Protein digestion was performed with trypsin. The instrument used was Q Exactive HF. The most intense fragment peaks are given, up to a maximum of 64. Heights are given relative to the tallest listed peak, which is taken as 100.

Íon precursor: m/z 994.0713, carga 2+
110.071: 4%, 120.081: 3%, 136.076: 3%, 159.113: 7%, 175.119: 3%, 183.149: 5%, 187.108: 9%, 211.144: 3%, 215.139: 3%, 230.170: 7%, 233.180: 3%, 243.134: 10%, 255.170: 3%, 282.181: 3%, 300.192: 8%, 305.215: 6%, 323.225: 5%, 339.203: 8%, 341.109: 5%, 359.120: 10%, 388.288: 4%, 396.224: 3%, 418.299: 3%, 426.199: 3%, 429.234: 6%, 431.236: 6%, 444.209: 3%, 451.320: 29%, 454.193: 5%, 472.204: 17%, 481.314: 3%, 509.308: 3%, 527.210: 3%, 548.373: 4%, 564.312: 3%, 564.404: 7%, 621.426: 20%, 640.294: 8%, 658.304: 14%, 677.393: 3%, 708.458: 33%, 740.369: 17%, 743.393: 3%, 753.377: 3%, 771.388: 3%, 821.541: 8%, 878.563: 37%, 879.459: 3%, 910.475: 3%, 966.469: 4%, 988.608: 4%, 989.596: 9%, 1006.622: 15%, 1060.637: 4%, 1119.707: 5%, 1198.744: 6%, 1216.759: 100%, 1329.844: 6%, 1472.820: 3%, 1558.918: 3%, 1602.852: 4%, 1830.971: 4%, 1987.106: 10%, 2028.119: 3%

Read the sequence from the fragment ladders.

The precursor ion (m/z 994.0713, charge 2+) has a neutral mass of 1986.128 Da.

y series read C-terminus first; origin at water plus a proton (19.018):
y1 451.320: +432.302 = K(+304.21)
y2 564.404: +113.084 = L/I
y3 621.426: +57.022 = G
y4 708.458: +87.032 = S
y5 821.541: +113.083 = L/I
y6 878.563: +57.022 = G
y7 1006.622: +128.059 = Q
y8 1119.707: +113.085 = L/I
y9 1216.759: +97.052 = P
y10 1329.844: +113.085 = L/I
y(n) 1558.918: +229.074 = a gap that could be D + N
Whole peptide (MH+) minus the last y ion: 428.22 = a gap of unknown composition

b series, read from the N-terminus, starting from a proton (1.007):
b2 187.108: +186.101 = a gap that could be S + V
b3 300.192: +113.084 = L/I
b4 429.234: +129.042 = E
b(n) 658.304: +229.070 = a gap that could be D + N
b(n) 771.388: +113.084 = L/I

From these steps alone: {186.101}LE{229.070}LPLQGLSGLK(tmtpro). Read L as L or I.

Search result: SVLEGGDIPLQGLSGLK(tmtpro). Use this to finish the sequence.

The gap of 186.101 is SV, calculated 186.100.
The gap of 229.070 is GGD, calculated 229.070.
Its calculated mass is 1986.132 Da, and the precursor gives 1986.128.

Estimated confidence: firm
Peaks accounted for: 159.113 = a2, 183.149 = int. IP-CO, 187.108 = b2, 211.144 = int. IP, 215.139 = int. LE-CO, 243.134 = int. LE, 282.181 = b3-H2O, 300.192 = b3, 305.215 = cleaved tag, 339.203 = int. PLQ, 359.120 = int. EGGD, 396.224 = int. PLQG, 429.234 = b4, 451.320 = y1, 509.308 = int. PLQGL, 564.404 = y2, 621.426 = y3, 640.294 = b7-H2O, 658.304 = b7, 708.458 = y4, 743.393 = a8, 753.377 = b8-H2O, 771.388 = b8, 821.541 = y5, 878.563 = y6, 988.608 = y7-H2O, 989.596 = y7-NH3, 1006.622 = y7, 1119.707 = y8, 1198.744 = y9-H2O, 1216.759 = y9, 1329.844 = y10, 1558.918 = y13